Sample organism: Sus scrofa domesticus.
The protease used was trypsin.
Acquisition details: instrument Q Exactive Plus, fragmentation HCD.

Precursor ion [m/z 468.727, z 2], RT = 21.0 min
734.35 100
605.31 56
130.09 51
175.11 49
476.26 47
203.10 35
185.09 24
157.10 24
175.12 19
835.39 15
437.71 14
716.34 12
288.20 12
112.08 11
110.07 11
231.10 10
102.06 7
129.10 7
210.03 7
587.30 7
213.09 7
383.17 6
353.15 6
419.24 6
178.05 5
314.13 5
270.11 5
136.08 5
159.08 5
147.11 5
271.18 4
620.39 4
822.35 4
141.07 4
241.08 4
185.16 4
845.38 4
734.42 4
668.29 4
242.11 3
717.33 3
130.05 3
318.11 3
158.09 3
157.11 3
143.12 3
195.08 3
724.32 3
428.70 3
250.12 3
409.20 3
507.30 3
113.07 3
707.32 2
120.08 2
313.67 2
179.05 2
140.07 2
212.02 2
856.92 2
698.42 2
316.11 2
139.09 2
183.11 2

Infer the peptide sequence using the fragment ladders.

The neutral mass calculated from the precursor m/z 468.727 and charge 2+ is 935.439 Da.

From a start of water plus a proton (19.018), the y ions read from the C-terminal end:
y1 175.12: +156.10 = R
y2 288.20: +113.08 = L/I
y3 419.24: +131.04 = M
y4 476.26: +57.02 = G
y5 605.31: +129.05 = E
y6 734.35: +129.04 = E
y7 835.39: +101.04 = T
Last y -> MH+ (whole peptide): 101.06 = T

With a calculated mass of 935.438 Da, TTEEGMIR is the matched peptide. The ladders do not distinguish L from I.

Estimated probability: 0.99
Fragment annotation:
| m/z | ion |
|---|---|
| 734.35 | y6 |
| 605.31 | y5 |
| 175.11 | a2 |
| 476.26 | y4 |
| 203.10 | b2 |
| 185.09 | b2-H2O |
| 175.12 | y1 |
| 835.39 | y7 |
| 716.34 | y6-H2O |
| 288.20 | y2 |
| 231.10 | int TE |
| 102.06 | E immonium |
| 587.30 | y5-H2O |
| 213.09 | int TE-H2O |
| 419.24 | y3 |
| 314.13 | b3-H2O |
| 271.18 | y2-NH3 |
| 717.33 | y6-NH3 |
| 318.11 | int EGM |
| 158.09 | y1-NH3 |
| 157.11 | y1-H2O |
| 409.20 | y7-H2O²⁺ |